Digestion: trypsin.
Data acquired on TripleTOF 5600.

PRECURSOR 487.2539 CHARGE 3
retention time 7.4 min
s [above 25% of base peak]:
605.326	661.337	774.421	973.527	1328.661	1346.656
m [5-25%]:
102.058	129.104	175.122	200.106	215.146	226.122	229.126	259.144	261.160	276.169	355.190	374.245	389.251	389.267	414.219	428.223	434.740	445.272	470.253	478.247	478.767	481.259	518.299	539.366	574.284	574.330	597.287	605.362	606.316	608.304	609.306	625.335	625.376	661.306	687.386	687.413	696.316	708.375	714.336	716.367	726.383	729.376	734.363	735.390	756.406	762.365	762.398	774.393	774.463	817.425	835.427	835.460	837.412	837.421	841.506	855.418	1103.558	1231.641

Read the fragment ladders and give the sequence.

Precursor neutral mass is 1458.740 Da (m/z 487.2539, charge state 3+).

y ions, from the C-terminus, starting at water plus a proton (19.018):
y1 175.122: +156.104 = R
y2 276.169: +101.047 = T
y3 389.251: +113.082 = L/I
y4 518.299: +129.048 = E
y5 605.326: +87.027 = S
y6 734.363: +129.037 = E
y7 835.427: +101.064 = T
y? 1103.558: +268.131 = a gap, not read here
y? 1231.641: +128.083 = K
y? 1346.656: +115.015 = D
From the last y ion to the intact peptide (MH+): 113.09 = L/I

Series: b; read from: N-terminus; start: a proton (1.007):
b? 625.335: +624.328 = a gap, not read here
b? 726.383: +101.048 = T
b? 855.418: +129.035 = E

Sequence with mass gaps: LDK[268.131 Da]TESELTR. Read L as L or I.

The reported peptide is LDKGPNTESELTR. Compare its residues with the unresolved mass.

268.131 = GPN (calculated 268.117)
Peptide mass: 1458.731 Da (calculated).

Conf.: confident, 99%
Interpreted peaks: {"y1": 175.122, "y2-NH3": 259.144, "y2": 276.169, "y3": 389.251, "b8^2": 428.223, "precursor-H2O^3": 481.259, "y4": 518.299, "y5": 605.326, "b6-NH3": 608.304, "b6": 625.335, "b7-H2O": 708.375, "y6-H2O": 716.367, "b7": 726.383, "y6": 734.363, "y7-H2O": 817.425, "y7": 835.427, "b8-H2O": 837.412, "b8": 855.418, "y10": 1103.558, "y11": 1231.641, "y12-H2O": 1328.661, "y12": 1346.656}